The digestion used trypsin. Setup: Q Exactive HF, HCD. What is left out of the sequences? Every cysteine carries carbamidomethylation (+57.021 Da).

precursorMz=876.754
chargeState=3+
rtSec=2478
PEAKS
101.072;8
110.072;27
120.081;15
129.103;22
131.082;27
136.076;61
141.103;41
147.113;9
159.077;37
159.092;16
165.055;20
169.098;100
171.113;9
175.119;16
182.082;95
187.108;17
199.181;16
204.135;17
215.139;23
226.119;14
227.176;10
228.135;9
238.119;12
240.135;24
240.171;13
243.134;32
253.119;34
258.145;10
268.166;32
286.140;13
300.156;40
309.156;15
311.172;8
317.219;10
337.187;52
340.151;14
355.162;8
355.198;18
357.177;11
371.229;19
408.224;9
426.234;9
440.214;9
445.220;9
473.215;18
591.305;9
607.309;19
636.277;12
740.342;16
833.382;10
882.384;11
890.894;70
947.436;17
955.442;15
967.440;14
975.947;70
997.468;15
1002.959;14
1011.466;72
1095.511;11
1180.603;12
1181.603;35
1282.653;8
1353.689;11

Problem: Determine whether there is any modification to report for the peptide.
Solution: No, nothing to report.

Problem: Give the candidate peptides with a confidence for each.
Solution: {"ATYHYYRPAQNNWDLGAPAVSAY": "99%"}

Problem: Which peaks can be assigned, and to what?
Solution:
101.072,imm Q
110.072,imm H
131.082,internal-SA-CO
136.076,imm Y
141.103,internal-PA-CO
159.077,internal-SA
159.092,imm W
169.098,internal-PA
171.113,internal-LG
182.082,y(1)
187.108,internal-VS
226.119,internal-GAP
240.135,internal-APA
253.119,y(2)
258.145,internal-AVS
268.166,internal-PAV
286.140,internal-DLG
340.151,y(3)
355.198,internal-PAVS
357.177,internal-DLGA
426.234,internal-PAVSA
445.220,a(4)
473.215,b(4)
607.309,y(6)
636.277,b(5)
740.342,b(12)++
833.382,b(13)++
882.384,b(14)-NH3++
890.894,b(14)++
947.436,b(15)++
955.442,b(7)
967.440,b(16)-NH3++
975.947,b(16)++
1002.959,b(17)-NH3++
1011.466,b(17)++
1095.511,b(19)++